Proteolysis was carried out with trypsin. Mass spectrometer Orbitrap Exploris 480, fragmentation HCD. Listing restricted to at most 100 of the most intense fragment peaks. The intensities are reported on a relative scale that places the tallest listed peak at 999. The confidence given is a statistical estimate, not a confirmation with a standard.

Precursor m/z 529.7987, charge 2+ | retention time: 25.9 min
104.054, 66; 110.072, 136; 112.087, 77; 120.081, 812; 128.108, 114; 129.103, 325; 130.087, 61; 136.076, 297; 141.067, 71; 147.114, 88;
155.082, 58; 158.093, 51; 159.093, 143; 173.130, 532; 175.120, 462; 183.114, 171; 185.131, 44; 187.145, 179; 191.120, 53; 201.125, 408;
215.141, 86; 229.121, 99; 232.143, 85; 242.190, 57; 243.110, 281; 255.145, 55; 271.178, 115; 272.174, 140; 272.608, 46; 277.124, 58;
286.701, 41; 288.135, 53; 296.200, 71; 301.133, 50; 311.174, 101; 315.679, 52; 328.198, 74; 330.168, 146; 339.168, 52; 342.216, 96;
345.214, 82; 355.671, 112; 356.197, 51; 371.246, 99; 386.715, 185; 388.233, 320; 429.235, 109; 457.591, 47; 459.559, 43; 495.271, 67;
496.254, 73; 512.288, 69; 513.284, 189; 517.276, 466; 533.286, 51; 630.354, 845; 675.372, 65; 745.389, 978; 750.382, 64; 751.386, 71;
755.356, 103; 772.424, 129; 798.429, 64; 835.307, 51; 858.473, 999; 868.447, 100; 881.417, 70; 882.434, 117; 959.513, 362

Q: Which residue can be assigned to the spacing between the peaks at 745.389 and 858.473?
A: The two peaks differ by 113.084; this matches leucine or isoleucine (L/I), residue mass 113.084.

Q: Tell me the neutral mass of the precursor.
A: Take the m/z, subtract 1.00728, multiply what remains by 2, and you get 1057.583 Da.

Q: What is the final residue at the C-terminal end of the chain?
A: Arginine (R)

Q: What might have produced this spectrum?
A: VTLDLEGVGR, probability 99%

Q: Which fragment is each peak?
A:
y8	858.473
y7	745.389
y6	630.354
a2	173.130
y5	517.276
y1	175.120
b2	201.125
y9	959.513
y4	388.233
internal TL-CO	187.145
b2-H2O	183.114
internal TLD	330.168
b4	429.235
internal LD	229.121
internal TL	215.141
y2	232.143
Imm-R-NH3	112.087
b3-H2O	296.200
y1-NH3	158.093